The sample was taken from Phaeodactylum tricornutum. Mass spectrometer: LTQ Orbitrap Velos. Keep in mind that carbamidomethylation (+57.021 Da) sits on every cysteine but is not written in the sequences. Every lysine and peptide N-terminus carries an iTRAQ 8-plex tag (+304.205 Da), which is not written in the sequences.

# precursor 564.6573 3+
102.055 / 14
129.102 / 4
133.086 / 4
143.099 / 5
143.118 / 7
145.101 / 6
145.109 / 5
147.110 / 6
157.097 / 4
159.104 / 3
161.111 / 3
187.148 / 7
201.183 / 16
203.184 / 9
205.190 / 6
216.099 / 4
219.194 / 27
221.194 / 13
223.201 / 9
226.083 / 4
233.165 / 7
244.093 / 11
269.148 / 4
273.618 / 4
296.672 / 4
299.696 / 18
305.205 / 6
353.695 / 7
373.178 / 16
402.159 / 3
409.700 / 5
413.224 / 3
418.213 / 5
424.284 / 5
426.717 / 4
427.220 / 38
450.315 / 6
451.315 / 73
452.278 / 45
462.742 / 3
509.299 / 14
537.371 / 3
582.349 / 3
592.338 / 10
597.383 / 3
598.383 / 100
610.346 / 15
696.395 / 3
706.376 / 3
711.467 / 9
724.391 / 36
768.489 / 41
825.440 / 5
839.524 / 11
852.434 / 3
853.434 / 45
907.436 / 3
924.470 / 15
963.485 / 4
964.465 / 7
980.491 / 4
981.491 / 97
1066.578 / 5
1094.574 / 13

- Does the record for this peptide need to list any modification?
  Modifications to report: none.

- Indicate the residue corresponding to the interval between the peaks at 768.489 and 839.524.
  Gap of 71.035 observed, consistent with residue mass 71.037 for alanine (A).

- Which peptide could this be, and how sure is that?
  FGTNEAGLFK [very strong]

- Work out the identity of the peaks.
  598.38 is y2, 981.49 is b7, 451.32 is y1, 853.43 is b5, 452.28 is b1, 768.49 is y4, 724.39 is b4, 299.70 is y2^2+, 610.35 is b3, 924.47 is b6, 102.06 is immonium E, 509.30 is b2, 1094.57 is b8, 839.52 is y5, 244.09 is internal NE, 592.34 is y8^2+, 711.47 is y3, 964.47 is b7-NH3, 825.44 is a5, 424.28 is a1, 1066.58 is a8, 963.49 is b7-H2O, 226.08 is internal NE-H2O, 216.10 is internal TN, 402.16 is internal GTNE, 706.38 is b4-H2O, 696.40 is a4, 907.44 is b6-NH3, 582.35 is a3

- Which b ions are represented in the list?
  b1, b2, b3, b4, b5, b6, b7 and b8.

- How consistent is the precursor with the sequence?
  The m/z calculates to 564.6574, so the error is -0.2 ppm.